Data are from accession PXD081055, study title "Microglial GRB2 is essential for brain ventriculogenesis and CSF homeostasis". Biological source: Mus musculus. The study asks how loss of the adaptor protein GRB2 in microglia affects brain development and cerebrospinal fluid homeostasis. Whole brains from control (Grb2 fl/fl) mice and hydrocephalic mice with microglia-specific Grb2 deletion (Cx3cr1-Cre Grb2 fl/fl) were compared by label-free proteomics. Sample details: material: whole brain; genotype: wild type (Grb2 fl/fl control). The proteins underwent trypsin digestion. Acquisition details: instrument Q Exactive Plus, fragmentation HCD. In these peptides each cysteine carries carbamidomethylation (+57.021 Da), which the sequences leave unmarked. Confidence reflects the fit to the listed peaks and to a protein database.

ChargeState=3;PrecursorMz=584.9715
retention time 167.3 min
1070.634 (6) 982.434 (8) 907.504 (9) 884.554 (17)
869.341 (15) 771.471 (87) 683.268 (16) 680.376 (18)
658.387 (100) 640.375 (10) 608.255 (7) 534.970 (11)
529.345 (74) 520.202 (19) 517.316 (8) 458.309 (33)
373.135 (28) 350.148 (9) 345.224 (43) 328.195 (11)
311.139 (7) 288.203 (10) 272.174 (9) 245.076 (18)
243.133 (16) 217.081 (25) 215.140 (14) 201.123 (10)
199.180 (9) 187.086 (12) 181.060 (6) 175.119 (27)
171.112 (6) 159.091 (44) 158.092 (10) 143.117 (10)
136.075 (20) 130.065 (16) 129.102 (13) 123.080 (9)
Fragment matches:
175.12  y1 +R
288.20  y2 +I
345.22  y3 +G
458.31  y4 +L
529.35  y5 +A
658.39  y6 +E
771.47  y7 +I
884.55  y8 +I
1070.63  y9 +W
245.08  b2 +DE
373.14  b3 +Q
520.20  b4 +F
683.27  b5 +Y
869.34  b6 +W
982.43  b7 +I
158.09  y1-NH3
328.20  y3-NH3
640.38  y6-H2O
217.08  a2
143.12  int LG-CO
171.11  int LG
215.14  int IE-CO
243.13  int IE
311.14  int FY
350.15  int YW
136.08  immonium Y
159.09  immonium W
Match: DEQFYWIIEALGIR (confident, 99%)
Molecular formula: C83H121N19O23 | Monoisotopic mass: 1751.8883 Da | Precursor mass error: +2.5 ppm | Intensity explained: 83% | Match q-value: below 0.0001 | From protein: Bifunctional glutamate/proline--tRNA ligase (Eprs1, Q8CGC7) | Precursor neutral mass: 1751.893 Da | Order taken from the database: D1-E2